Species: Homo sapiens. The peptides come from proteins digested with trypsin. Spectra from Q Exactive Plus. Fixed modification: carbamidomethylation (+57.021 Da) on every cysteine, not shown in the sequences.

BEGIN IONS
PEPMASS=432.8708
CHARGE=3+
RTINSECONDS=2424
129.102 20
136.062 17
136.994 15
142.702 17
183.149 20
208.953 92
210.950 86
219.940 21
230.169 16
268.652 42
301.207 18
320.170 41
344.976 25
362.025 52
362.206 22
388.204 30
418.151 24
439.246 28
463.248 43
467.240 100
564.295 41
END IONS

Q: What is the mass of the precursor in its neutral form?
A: The m/z less the proton mass (1.00728), all multiplied by 3, is 1295.591 Da.

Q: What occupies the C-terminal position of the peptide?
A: It is lysine (K).

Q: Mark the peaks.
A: 362.206 -> y3 +QSK, 463.248 -> y4 +T, 564.295 -> y5 +T, 418.151 -> b3 +S[Phospho]LH, 129.102 -> y1-18, 320.170 -> b3-98, 467.240 -> b4-98

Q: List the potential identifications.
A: S[Phospho]LHFPATTQSK, confident, 99%

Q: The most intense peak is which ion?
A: Identity of m/z 467.240: b4-98 - the first 4 residues (SLHF), charge 1+ after loss of phosphoric acid.